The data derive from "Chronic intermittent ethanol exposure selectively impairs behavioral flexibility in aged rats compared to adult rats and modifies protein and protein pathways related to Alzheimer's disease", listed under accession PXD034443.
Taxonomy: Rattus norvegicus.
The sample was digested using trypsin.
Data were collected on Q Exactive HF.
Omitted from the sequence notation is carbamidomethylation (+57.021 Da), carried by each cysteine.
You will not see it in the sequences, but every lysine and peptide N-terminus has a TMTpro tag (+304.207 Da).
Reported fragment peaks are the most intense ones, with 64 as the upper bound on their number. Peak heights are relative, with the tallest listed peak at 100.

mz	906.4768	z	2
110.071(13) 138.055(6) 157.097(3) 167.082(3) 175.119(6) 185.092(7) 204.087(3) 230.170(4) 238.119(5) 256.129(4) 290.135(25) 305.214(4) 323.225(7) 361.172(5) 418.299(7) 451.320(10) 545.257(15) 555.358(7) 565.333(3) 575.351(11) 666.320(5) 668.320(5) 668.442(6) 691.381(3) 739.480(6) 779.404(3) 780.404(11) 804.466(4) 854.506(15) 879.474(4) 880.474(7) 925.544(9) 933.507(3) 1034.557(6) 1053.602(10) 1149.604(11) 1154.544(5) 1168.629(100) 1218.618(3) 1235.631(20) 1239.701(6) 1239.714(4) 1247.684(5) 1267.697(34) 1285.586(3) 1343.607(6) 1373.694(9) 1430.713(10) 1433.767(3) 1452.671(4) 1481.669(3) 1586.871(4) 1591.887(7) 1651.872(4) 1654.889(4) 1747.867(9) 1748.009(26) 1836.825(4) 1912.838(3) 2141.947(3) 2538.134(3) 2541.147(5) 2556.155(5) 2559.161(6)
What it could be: {"LHLADAQDVPSAPSS": 0.99}
Formula: C72[13C]7H127N19[15N]2O27
Monoisotopic mass: 1810.9386 Da
Precursor error: +0.3 ppm
Cleavages seen: 11 of 14
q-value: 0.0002
Observed mass: 1810.939 Da
Ion assignments:
110.071(13)[Imm-H] 138.055(6)[n/a] 157.097(3)[int. PS-CO] 167.082(3)[int. PS-H2O] 175.119(6)[n/a] 185.092(7)[int. PS] 204.087(3)[n/a] 230.170(4)[n/a] 238.119(5)[int. PSA-H2O] 256.129(4)[int. PSA] 290.135(25)[y3] 305.214(4)[tag ion] 323.225(7)[n/a] 361.172(5)[y4] 418.299(7)[b1] 451.320(10)[n/a] 545.257(15)[y6] 555.358(7)[b2] 565.333(3)[n/a] 575.351(11)[n/a] 666.320(5)[n/a] 668.320(5)[n/a] 668.442(6)[b3] 691.381(3)[n/a] 739.480(6)[b4] 779.404(3)[n/a] 780.404(11)[n/a] 804.466(4)[n/a] 854.506(15)[b5] 879.474(4)[n/a] 880.474(7)[n/a] 925.544(9)[b6] 933.507(3)[n/a] 1034.557(6)[n/a] 1053.602(10)[b7] 1149.604(11)[n/a] 1154.544(5)[n/a] 1168.629(100)[b8] 1218.618(3)[n/a] 1235.631(20)[n/a] 1239.701(6)[a9] 1239.714(4)[n/a] 1247.684(5)[n/a] 1267.697(34)[b9] 1285.586(3)[n/a] 1343.607(6)[n/a] 1373.694(9)[n/a] 1430.713(10)[n/a] 1433.767(3)[b11-H2O] 1452.671(4)[n/a] 1481.669(3)[n/a] 1586.871(4)[n/a] 1591.887(7)[n/a] 1651.872(4)[n/a] 1654.889(4)[n/a] 1747.867(9)[n/a] 1748.009(26)[n/a] 1836.825(4)[n/a] 1912.838(3)[n/a] 2141.947(3)[n/a] 2538.134(3)[n/a] 2541.147(5)[n/a] 2556.155(5)[n/a] 2559.161(6)[n/a]